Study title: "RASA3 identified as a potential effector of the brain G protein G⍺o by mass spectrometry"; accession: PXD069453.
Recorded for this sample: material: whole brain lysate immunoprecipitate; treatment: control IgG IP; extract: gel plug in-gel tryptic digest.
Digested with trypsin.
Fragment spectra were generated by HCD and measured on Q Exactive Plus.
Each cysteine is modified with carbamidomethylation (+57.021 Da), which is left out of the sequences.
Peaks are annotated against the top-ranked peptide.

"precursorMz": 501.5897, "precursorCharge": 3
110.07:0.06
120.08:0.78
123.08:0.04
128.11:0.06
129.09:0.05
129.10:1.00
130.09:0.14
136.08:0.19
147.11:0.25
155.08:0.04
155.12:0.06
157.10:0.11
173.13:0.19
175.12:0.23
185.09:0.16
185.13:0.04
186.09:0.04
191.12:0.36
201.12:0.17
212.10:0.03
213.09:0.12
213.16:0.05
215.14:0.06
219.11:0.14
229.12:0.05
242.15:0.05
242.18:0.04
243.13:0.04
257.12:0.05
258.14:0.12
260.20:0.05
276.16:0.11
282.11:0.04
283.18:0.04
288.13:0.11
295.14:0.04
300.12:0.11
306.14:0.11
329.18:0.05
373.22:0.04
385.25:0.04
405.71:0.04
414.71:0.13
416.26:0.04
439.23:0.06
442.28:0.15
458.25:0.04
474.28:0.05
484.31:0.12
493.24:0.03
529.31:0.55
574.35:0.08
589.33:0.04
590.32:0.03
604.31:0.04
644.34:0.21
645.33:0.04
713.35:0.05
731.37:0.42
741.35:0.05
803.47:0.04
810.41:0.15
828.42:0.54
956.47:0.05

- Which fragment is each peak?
  y1 175.12 | y3 385.25 | y4 442.28 | y5 529.31 | y6 644.34 | y7 731.37 | y8 828.42 | y8(2+) 414.71 | y10 956.47 | b2 219.11 | b3 306.14 | b6 604.31 | y7-18 713.35 | y8-18 810.41 | y8-18(2+) 405.71 | b3-18 288.13 | a2 191.12 | int GP 155.08 | int PS-28 157.10 | int SI-28 173.13 | int PS 185.09 | int QG 186.09 | int SI 201.12 | int IQ 242.15 | int QGA 257.12 | int PSD-18 282.11 | int PSD 300.12 | int SIQ 329.18 | Imm-F 120.08

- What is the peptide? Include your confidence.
  1) AFSIQGAPSDSGPLR: 0.99

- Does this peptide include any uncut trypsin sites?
  There are none.

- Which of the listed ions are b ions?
  b2, b3 and b6.